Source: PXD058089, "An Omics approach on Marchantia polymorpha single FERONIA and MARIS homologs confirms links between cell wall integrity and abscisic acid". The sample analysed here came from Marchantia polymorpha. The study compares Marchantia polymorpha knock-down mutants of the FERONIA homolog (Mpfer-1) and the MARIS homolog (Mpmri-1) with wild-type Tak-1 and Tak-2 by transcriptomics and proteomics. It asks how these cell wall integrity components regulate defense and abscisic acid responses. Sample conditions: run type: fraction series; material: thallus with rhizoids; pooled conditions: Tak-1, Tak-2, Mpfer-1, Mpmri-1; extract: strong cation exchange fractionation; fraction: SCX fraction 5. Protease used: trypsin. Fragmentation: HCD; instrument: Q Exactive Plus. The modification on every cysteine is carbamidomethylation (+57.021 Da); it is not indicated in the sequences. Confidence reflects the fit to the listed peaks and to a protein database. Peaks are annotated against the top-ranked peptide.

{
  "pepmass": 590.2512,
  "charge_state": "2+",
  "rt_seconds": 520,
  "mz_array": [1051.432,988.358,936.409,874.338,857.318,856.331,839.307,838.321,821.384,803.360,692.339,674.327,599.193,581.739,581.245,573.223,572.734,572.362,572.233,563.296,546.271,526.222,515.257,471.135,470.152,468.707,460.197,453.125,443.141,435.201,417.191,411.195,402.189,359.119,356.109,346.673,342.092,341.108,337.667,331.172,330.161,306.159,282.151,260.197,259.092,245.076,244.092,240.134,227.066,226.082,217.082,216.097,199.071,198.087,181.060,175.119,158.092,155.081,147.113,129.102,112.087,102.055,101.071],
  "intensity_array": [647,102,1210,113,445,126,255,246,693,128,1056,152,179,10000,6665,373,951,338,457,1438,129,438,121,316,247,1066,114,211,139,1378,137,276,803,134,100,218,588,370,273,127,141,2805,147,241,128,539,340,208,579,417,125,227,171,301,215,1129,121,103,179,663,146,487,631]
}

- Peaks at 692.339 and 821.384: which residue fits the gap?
  The residue matching the gap of 129.045 is glutamate (E), residue mass 129.043.

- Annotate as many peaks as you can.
  175.12,y1 +R
306.16,y2 +M
435.20,y3 +E
563.30,y4 +K
282.15,y4(2+)
692.34,y5 +E
346.67,y5(2+)
821.38,y6 +E
411.20,y6(2+)
936.41,y7 +D
468.71,y7(2+)
1051.43,y8 +D
526.22,y8(2+)
244.09,b2 +QD
359.12,b3 +D
874.34,b7
158.09,y1-NH3
417.19,y3-H2O
546.27,y4-NH3
674.33,y5-H2O
337.67,y5-H2O(2+)
402.19,y6-H2O(2+)
460.20,y7-NH3(2+)
226.08,b2-H2O
227.07,b2-NH3
341.11,b3-H2O
342.09,b3-NH3
470.15,b4-H2O
471.14,b4-NH3
599.19,b5-H2O
856.33,b7-H2O
857.32,b7-NH3
988.36,b8-NH3
101.07,a1
216.10,a2
581.25,p-H2O(2+)
581.74,p-NH3(2+)
217.08,internal DE-CO
245.08,internal DE
259.09,internal EE
102.06,immonium E
112.09,immonium R-NH3

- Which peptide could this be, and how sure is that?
  1) QDDEEKEMR (0.99)

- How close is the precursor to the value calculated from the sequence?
  Theoretical m/z 590.2510; mass error +0.4 ppm.